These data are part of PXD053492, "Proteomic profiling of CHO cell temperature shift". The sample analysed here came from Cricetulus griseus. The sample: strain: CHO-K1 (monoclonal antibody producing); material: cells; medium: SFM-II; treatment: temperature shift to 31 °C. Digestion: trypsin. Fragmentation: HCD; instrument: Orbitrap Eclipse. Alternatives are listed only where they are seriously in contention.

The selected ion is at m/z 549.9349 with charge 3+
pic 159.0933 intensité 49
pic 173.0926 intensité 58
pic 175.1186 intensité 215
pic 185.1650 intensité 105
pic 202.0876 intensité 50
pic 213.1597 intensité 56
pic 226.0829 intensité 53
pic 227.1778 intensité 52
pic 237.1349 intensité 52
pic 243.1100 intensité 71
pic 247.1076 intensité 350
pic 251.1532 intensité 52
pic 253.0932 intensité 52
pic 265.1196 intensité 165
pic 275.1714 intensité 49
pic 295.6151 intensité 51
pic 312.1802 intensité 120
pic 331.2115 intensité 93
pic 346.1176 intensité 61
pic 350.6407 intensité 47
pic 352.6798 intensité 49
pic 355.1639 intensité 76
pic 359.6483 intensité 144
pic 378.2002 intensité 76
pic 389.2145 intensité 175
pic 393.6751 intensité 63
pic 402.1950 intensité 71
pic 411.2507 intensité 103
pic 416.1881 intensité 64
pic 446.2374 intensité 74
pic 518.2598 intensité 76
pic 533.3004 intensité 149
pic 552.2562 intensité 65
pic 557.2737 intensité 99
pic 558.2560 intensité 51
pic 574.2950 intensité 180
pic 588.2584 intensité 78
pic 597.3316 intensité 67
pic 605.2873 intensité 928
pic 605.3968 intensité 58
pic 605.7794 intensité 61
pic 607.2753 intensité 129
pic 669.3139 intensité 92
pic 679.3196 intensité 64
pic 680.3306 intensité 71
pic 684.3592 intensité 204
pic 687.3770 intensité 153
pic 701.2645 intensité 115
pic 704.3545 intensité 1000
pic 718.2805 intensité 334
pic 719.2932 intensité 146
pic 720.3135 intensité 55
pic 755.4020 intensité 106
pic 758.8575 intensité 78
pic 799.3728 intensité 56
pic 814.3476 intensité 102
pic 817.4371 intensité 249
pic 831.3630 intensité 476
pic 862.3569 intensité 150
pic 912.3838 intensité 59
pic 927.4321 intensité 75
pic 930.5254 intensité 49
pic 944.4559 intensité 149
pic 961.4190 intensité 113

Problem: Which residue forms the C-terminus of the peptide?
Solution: Lysine, symbol K.

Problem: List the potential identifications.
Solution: DKEC(cam)GQLLVSENQK (prob. 0.99)

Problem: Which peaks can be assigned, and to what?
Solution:
mz,ion
704.3545,y(6)+
605.2873,y(5)+
831.3630,b(7)+
718.2805,b(6)+
817.4371,y(7)+
389.2145,y(3)+
944.4559,b(8)+
359.6483,b(6)++
701.2645,b(6)-NH3+
185.1650,internal LV-CO
814.3476,b(7)-NH3+
557.2737,b(10)-NH3++
588.2584,y(5)-NH3+
518.2598,y(4)+
355.1639,b(3)-H2O+
927.4321,b(8)-NH3+
243.1100,internal NQ
416.1881,b(7)++
346.1176,internal C(cam)GQ
213.1597,internal LV
295.6151,b(5)++
352.6798,y(6)++
930.5254,y(8)+
275.1714,y(2)+
350.6407,b(6)-H2O++
Probably co-isolated: TKGDSDEEVIQDGVR (3+, m/z 549.93): y(1)+ 175.1186, b(4)+ 402.1950, y(4)+ 446.2374, y(5)+ 574.2950, y(6)+ 687.3770